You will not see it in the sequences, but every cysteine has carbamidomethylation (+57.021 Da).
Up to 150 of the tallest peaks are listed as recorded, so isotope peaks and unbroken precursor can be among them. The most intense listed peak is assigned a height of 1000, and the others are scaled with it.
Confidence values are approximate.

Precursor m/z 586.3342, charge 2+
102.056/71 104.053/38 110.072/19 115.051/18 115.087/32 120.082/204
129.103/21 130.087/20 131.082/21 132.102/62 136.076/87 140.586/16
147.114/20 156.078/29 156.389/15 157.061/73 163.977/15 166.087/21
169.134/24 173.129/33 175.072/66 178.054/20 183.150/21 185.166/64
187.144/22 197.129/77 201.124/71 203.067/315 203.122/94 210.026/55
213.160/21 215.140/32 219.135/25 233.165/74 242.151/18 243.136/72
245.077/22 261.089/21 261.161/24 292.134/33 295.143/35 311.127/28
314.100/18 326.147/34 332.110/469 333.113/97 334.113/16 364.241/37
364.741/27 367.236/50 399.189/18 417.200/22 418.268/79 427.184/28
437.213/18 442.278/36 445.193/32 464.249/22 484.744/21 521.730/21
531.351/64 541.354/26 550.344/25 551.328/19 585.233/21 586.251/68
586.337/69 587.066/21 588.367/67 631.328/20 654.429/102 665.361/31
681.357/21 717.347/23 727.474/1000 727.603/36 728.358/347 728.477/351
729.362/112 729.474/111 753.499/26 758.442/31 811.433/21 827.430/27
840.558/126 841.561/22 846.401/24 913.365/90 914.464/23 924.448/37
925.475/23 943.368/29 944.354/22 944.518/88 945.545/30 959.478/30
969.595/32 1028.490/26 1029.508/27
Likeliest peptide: SDELPVLGLTK
How sure: confident
Modified residues: none; Theoretical neutral mass: 1170.6496 Da; Source protein: Galectin-3-binding protein (LGALS3BP, Q08380); Location: 498-508; Precursor neutral mass: 1170.654 Da; Stretches of unproven order: S1-D2, P5-V6, G8-T10
Peak annotations: 727.47 = y(7), 332.11 = b(3), 728.48 = y(7) isotope, 203.07 = b(2), 840.56 = y(8), 729.47 = y(7) 2nd isotope, 333.11 = b(3) isotope, 418.27 = y(4), 197.13 = int PV, 243.14 = int EL, 102.06 = E immonium, 586.34 = precursor++, 175.07 = a(2), 185.17 = int VL-CO, 531.35 = y(5), 367.24 = int PVLG, 364.24 = y(7)++, 445.19 = b(4), 969.60 = y(9), 215.14 = int LT, 427.18 = b(4)-H2O, 364.74 = y(7)++ isotope, 169.13 = int PV-CO, 187.14 = int LT-CO, 841.56 = y(8) isotope, 245.08 = int DE, 417.20 = a(4), 213.16 = int VL, 129.10 = y(1)-H2O, 147.11 = y(1), 130.09 = y(1)-NH3, 314.10 = b(3)-H2O, 334.11 = b(3) 2nd isotope

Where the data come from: The sample under study is from Homo sapiens. The enzyme used for digestion was trypsin. Run on Q Exactive, fragmented with HCD.